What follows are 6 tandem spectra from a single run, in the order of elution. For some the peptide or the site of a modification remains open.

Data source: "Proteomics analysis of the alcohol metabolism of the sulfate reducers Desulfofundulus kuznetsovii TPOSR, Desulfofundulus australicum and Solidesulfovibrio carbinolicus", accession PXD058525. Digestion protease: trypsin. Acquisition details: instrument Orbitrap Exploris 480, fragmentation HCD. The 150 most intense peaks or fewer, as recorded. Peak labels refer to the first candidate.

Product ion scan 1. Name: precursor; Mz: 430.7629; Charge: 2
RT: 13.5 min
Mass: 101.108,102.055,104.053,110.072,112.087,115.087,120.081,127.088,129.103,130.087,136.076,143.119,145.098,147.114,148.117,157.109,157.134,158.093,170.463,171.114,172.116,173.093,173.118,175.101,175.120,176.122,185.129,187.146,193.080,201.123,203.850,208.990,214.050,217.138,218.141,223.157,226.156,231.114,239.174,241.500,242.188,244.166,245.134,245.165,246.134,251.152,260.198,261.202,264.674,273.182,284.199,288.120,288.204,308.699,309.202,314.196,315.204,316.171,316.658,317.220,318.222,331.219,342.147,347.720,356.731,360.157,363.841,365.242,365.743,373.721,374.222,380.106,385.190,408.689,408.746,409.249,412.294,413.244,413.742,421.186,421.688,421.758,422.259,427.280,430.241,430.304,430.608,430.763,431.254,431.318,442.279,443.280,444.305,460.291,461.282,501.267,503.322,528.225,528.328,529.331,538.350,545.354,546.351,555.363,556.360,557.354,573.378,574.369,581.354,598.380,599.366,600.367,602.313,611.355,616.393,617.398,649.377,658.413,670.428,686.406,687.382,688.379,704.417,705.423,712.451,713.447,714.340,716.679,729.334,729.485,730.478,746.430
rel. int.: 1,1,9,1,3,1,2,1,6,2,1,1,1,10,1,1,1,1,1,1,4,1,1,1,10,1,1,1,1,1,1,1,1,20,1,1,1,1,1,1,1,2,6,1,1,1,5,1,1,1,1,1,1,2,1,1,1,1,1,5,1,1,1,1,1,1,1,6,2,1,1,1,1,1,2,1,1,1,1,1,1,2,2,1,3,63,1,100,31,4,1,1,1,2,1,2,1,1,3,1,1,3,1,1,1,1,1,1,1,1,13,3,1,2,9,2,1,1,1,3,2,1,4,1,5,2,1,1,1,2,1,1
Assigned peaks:
ion	m/z
y1	175.120
y2	331.219
y3	444.305
y4	545.354
y4²⁺	273.182
y5	616.393
y5²⁺	308.699
y6²⁺	365.242
b2	245.134
b3	316.171
b6	686.406
y1-H2O	157.109
y1-NH3	158.093
y2-NH3	314.196
y3-NH3	427.280
y4-NH3	528.328
y5-H2O	598.380
y5-NH3	599.366
y6-NH3	712.451
y6-NH3²⁺	356.731
a2	217.138
a6	658.413
precursor-H2O²⁺	421.758
precursor²⁺	430.763
int AT-CO	145.098
int LA-CO	157.134
int AT	173.093
int LA	185.129
int ATLR	442.279
immonium M	104.053
immonium R-NH3	112.087
y1 iso1	176.122
a2 iso1	218.141
b2 iso1	246.134
y5²⁺ iso1	309.202
y6²⁺ iso1	365.743
precursor-H2O²⁺ iso1	422.259
int ATLR iso1	443.280
y4-NH3 iso1	529.331
y5-NH3 iso1	600.367
y5 iso1	617.398
Sequences that fit:
1. MLATLRR - 95%
Modifications: none | Protein: Rubrerythrin (C3Y92_00590, A0A4P6HGD8)

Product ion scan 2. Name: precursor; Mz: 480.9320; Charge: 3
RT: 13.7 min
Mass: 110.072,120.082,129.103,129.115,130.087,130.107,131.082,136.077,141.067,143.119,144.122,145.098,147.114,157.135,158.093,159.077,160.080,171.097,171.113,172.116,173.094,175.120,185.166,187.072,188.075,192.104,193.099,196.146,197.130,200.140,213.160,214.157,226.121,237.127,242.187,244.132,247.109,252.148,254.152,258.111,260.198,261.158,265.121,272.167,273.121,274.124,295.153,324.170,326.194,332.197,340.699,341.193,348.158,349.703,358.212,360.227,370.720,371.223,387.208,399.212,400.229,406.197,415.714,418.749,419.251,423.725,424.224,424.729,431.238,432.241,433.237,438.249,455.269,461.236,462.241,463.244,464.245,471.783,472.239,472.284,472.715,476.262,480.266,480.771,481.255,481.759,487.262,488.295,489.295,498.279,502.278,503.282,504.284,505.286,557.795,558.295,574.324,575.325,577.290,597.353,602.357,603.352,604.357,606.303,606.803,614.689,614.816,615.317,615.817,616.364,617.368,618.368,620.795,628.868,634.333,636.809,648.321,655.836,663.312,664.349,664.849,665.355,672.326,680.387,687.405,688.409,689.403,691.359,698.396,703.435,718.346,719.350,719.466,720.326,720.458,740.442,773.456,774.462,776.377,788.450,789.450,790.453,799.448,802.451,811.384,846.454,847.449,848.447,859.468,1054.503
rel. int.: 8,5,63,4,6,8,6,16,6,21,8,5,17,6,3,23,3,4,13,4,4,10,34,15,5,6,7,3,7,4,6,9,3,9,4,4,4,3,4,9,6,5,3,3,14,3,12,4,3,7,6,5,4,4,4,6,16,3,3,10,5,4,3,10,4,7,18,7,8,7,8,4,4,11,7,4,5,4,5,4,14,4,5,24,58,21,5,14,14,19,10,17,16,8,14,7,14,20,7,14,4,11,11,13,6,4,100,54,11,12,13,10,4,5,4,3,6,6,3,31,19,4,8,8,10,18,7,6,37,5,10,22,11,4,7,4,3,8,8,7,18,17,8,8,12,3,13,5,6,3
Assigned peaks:
ion	m/z
y1	175.120
y6	680.387
y6²⁺	340.699
y7²⁺	418.749
y8²⁺	476.262
y9²⁺	557.795
y10²⁺	614.816
y11²⁺	664.349
b2	213.160
b10²⁺	577.290
y1-NH3	158.093
y10-NH3²⁺	606.303
y11-NH3²⁺	655.836
a2	185.166
immonium H	110.072
immonium R	129.115
immonium Y	136.077
y7²⁺ iso1	419.251
y9²⁺ iso1	558.295
y10-NH3²⁺ iso1	606.803
y10²⁺ iso1	615.317
y10²⁺ iso2	615.817
y11²⁺ iso1	664.849
y11²⁺ iso2	665.355
Sequences that fit:
1. LVNYDRPASHLR - 98%
Modifications: none | Protein: Small mechanosensitive ion channel (C3Y92_04385, A0A4P6HKU1)

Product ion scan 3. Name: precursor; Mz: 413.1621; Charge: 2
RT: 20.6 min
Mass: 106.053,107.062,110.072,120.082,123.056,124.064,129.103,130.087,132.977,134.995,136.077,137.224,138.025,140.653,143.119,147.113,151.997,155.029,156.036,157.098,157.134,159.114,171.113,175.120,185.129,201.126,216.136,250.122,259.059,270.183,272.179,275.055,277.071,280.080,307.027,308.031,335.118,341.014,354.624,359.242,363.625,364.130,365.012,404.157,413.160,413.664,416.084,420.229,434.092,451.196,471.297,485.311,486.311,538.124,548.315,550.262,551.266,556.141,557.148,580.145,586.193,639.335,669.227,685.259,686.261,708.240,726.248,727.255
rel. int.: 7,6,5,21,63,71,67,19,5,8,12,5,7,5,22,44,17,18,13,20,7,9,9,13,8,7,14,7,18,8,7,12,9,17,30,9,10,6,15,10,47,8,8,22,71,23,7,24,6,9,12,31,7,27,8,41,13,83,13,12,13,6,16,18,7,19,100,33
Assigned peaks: -
Sequences that fit: no confident match

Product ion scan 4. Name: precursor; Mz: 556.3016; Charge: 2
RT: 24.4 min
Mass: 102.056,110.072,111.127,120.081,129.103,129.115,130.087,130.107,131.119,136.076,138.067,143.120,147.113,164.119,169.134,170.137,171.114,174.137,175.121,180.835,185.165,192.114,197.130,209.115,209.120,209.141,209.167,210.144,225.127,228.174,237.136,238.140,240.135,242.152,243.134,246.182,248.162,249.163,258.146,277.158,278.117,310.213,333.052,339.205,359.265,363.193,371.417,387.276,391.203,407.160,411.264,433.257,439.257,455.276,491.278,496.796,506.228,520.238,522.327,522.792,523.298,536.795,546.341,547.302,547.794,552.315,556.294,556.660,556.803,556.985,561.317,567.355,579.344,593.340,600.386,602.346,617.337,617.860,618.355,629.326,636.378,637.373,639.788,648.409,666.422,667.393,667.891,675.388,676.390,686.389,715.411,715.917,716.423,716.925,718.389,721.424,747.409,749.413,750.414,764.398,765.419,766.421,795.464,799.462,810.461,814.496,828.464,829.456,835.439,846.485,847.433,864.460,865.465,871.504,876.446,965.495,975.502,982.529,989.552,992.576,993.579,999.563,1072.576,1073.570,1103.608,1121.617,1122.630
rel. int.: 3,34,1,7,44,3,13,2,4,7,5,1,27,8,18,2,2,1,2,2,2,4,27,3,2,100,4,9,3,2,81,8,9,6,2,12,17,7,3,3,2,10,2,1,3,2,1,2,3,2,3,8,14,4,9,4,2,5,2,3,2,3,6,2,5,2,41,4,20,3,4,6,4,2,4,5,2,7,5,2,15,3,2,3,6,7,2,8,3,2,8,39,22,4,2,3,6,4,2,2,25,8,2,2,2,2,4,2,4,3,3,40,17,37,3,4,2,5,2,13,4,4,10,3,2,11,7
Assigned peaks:
ion	m/z
y1	147.113
y2	248.162
y3	363.193
b4	455.276
b5	602.346
b6	749.413
b7	864.460
b8	965.495
y1-H2O	129.103
y1-NH3	130.087
b7-NH3	847.433
a1	129.115
a6	721.424
precursor-H2O²⁺	547.302
precursor-NH3²⁺	547.794
immonium F	120.081
y1-H2O iso1	130.107
y2 iso1	249.163
b6 iso1	750.414
b7 iso1	865.465
Sequences that fit:
1. RAINFFDTK - 55%
2. something unlisted - 45%
Probably mixed in: HVPVIEKVEGGYLVK, charge 3, m/z 556.33; its peaks: b2 237.136, y2 246.182, y3 359.265, b4 433.257, b5 546.341, y6 636.378, b6 675.388, y7 765.419

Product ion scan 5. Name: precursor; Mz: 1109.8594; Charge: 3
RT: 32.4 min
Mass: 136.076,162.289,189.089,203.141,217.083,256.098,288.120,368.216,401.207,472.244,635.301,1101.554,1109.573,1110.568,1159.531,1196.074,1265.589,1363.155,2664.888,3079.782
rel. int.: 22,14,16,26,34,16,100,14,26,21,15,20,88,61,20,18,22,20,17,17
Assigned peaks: -
Sequences that fit: unknown

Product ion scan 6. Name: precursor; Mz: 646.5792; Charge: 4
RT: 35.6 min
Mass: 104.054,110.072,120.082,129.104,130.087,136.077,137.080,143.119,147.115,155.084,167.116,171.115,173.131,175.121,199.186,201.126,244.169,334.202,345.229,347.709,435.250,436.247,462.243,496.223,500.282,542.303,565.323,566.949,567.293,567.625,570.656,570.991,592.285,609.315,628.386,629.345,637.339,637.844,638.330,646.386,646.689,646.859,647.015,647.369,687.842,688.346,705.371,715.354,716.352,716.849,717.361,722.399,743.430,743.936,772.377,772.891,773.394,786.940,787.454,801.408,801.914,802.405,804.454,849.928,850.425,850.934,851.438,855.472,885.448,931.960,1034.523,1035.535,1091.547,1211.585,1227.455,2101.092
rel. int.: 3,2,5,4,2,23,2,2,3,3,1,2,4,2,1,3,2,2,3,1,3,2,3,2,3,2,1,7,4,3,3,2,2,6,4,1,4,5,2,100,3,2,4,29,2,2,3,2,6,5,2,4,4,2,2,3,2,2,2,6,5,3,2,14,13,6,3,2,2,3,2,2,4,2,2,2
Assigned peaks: -
Sequences that fit: none found